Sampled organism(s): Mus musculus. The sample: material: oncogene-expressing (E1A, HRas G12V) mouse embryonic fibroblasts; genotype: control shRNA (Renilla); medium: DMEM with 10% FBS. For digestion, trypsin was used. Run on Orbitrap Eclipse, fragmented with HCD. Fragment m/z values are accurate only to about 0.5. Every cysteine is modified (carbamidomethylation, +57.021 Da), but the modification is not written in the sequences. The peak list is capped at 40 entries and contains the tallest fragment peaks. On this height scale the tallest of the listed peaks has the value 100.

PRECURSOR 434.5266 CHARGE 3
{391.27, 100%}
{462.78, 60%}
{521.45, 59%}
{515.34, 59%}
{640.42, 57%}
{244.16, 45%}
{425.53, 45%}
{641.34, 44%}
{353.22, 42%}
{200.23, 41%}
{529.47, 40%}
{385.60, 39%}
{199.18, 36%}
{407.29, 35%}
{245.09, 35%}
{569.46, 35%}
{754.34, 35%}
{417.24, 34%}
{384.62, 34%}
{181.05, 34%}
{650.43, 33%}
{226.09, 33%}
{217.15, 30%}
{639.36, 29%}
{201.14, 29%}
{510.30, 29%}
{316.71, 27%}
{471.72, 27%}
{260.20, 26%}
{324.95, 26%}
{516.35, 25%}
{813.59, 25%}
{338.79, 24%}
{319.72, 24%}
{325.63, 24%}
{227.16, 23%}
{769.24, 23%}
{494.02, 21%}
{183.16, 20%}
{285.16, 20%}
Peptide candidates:
#1 EDDEYEAFRK (confidence 0.99)
Elemental formula: C56H80N14O22; Theoretical neutral mass: 1300.5572 Da; Protein: SURP and G-patch domain-containing protein 1 (Sugp1, Q8CH02); Taxon: Mus musculus; Measured neutral mass: 1300.558 Da; Order taken from the database: E1-D2, A7-K10
Fragment matches:
a2	217.15
y5-H2O^2	316.71
y5^2	325.63
b6^2	391.27
y6^2	407.29
y7^2	471.72
y4	521.45
y8^2	529.47
y5	650.43
y6	813.59